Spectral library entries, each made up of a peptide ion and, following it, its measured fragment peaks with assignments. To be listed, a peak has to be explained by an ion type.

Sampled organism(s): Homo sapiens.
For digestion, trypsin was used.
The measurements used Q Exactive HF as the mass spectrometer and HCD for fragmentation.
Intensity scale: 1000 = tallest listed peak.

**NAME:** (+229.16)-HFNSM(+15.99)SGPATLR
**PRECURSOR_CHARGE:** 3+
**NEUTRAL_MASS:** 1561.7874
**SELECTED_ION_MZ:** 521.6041
m/z;I;ion
110.072;124;H immonium
120.081;786;F immonium
141.102;59;internal-PA-CO
155.082;53;internal-GP
158.093;90;y1-NH3
169.097;84;internal-PA
175.119;383;y1
184.118;62;b1²⁺
187.144;100;internal-TL-CO
215.139;54;internal-TL
224.103;53;internal-SGP-H2O
226.119;49;internal-GPA
230.170;511;intact tag
235.075;42;internal-SM(+15.99)
242.114;40;internal-SGP
252.134;70;internal-PAT-H2O
257.652;68;b2²⁺
262.119;45;internal-FN
270.145;83;internal-PAT
271.177;63;y2-NH3
279.174;97;y5²⁺
288.203;75;y2
305.668;48;b3-H2O²⁺
314.674;338;b3²⁺
339.234;216;a1
349.185;281;b4-H2O²⁺
349.676;54;b4-NH3²⁺
358.190;140;b4²⁺
367.229;1000;b1
372.224;55;y3-NH3
389.251;146;y3
460.288;283;y4
486.303;96;a2
514.298;282;b2
540.314;71;y5-NH3
557.341;439;y5
597.335;39;y6-NH3
600.346;53;a3
614.362;313;y6
628.341;202;b3
683.383;52;y7-H2O
687.378;65;a4
697.362;73;b4-H2O
701.394;444;y7
715.373;75;b4
784.432;69;y8-CH4SO
871.463;72;y9-CH4SO
//
Confidence: 99%

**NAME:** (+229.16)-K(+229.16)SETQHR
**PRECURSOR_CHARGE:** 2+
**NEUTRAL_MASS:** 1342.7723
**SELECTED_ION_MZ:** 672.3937
m/z;I;ion
110.072;350;H immonium
175.119;1000;y1
230.170;304;intact tag
516.808;137;b5²⁺
541.285;273;y4
559.433;167;a1
587.426;126;b1
663.881;204;precursor-NH3²⁺
803.504;219;b3
904.549;136;b4
1004.614;166;a5
1032.609;221;b5
//
Confidence: 95%

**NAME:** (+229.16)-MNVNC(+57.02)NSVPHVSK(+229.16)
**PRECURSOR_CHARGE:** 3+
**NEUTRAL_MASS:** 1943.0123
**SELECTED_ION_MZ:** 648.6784
m/z;I;ion
110.072;1000;H immonium
133.043;44;C(cam) immonium
207.124;68;internal-PH-CO
209.140;64;internal-HV-CO
230.170;475;intact tag
235.119;259;internal-PH
237.135;47;internal-HV
275.081;37;internal-NC(+57.02)
350.221;65;y4²⁺
361.211;39;b1
376.276;260;y1
463.308;319;y2
475.254;145;b2
546.327;63;a3
562.377;270;y3
574.322;131;b3
688.364;158;b4
699.436;86;y4
796.488;142;y5
820.401;37;a5
848.394;42;b5
962.441;58;b6
1021.475;44;a7
1031.460;68;b7-H2O
1049.471;69;b7
//
Confidence: 99%

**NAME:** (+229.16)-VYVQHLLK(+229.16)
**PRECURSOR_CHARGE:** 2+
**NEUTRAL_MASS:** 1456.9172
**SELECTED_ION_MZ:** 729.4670
m/z;I;ion
110.072;467;H immonium
136.076;49;Y immonium
223.155;54;internal-HL-CO
230.170;1000;intact tag
251.150;90;internal-HL
301.243;274;a1
329.238;391;b1
365.193;43;internal-VQH
376.276;391;y1
379.209;33;internal-QHL
391.198;29;internal-YVQ
464.307;97;a2
489.360;317;y2
492.302;414;b2
528.257;43;internal-YVQH
563.376;71;a3
591.371;226;b3
602.444;235;y3
691.435;87;a4
719.429;315;b4
739.503;204;y4
828.492;78;a5
850.535;59;y5-NH3
856.487;193;b5
867.562;54;y5
966.631;54;y6
969.571;82;b6
1082.656;38;b7
1129.695;66;y7
//
Confidence: 99%

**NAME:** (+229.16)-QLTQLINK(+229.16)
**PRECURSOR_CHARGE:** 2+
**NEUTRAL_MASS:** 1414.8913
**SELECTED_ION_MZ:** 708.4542
m/z;I;ion
230.170;1000;intact tag
330.233;67;a1
358.228;146;b1
376.276;140;y1
471.313;59;b2
490.319;87;y2
572.361;45;b3
603.403;46;y3
682.408;22;b4-H2O
700.419;94;b4
716.487;32;y4
813.503;76;b5
926.586;28;b6
945.596;28;y6
//
Confidence: 99%